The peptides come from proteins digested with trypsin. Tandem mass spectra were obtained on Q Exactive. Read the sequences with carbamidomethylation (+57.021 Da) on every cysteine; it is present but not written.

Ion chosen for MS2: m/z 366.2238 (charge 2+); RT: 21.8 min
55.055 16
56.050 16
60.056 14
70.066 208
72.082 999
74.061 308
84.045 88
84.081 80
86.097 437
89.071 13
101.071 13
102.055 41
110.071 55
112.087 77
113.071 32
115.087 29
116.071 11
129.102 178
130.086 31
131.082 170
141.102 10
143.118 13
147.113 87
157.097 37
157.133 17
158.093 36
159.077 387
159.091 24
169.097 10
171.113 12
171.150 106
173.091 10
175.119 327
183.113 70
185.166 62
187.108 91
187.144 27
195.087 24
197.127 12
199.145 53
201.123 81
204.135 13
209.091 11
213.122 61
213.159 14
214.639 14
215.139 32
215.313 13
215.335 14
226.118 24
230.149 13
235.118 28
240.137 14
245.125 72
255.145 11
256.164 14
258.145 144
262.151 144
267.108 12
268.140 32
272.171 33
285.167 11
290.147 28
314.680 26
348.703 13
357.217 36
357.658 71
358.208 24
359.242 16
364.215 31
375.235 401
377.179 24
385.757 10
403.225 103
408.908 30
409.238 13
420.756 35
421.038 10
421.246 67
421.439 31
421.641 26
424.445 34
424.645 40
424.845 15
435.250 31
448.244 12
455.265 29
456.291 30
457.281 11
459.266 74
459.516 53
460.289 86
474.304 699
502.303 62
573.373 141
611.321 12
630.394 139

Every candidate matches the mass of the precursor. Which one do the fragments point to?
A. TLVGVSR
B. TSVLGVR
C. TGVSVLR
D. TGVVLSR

Answer: D, TGVVLSR. In terms of matched b and y ions, the counts are 4 for A, 2 for B, 6 for C and 9 for D.

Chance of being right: 99%
What each peak is:
- 72.082: immonium V
- 474.304: y4
- 86.097: immonium L/I
- 375.235: y3
- 159.077: b2
- 175.119: y1
- 74.061: a1
- 129.102: internal-GV-CO
- 131.082: a2
- 258.145: b3
- 262.151: y2
- 573.373: y5
- 630.394: y6
- 171.150: internal-VV-CO
- 201.123: internal-LS
- 112.087: immonium R-NH3
- 245.125: y2-NH3
- 183.113: internal-LS-H2O
- 185.166: internal-VL-CO
- 199.145: internal-VV
- 157.097: internal-GV
- 357.217: b4
- 158.093: y1-NH3
- 456.291: y4-H2O
- 358.208: y3-NH3
- 240.137: b3-H2O
- 213.159: internal-VL
- 256.164: internal-GVV
- 230.149: a3
- 457.281: y4-NH3